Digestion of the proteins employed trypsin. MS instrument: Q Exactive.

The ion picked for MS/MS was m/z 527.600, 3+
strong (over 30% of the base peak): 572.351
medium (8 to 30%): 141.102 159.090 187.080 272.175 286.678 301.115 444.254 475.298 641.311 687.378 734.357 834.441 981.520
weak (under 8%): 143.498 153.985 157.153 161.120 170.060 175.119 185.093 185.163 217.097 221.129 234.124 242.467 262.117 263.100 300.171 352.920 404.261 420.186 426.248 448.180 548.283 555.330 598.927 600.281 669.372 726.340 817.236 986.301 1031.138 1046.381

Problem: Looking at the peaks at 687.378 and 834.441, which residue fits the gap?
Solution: Gap 147.063: phenylalanine (F), residue mass 147.068.

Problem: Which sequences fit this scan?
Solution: LWGENFFDPATRK
Conf.: confident
Alternative assignments: none close

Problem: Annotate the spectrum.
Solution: 404.261 y(3) | 475.298 y(4) | 572.351 y(5) | 286.678 y(5)++ | 687.378 y(6) | 834.441 y(7) | 981.520 y(8) | 548.283 y(9)++ | 641.311 y(11)++ | 734.357 y(12)++ | 300.171 b(2) | 600.281 b(5) | 555.330 y(5)-NH3 | 669.372 y(6)-H2O | 272.175 a(2) | 234.124 internal NF-CO | 262.117 internal NF | 263.100 internal FD | 301.115 internal GEN | 426.248 internal PATR | 448.180 internal GENF | 159.090 imm. W

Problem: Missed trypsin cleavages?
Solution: 1: after R12.

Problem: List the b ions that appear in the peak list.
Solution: b2 and b5.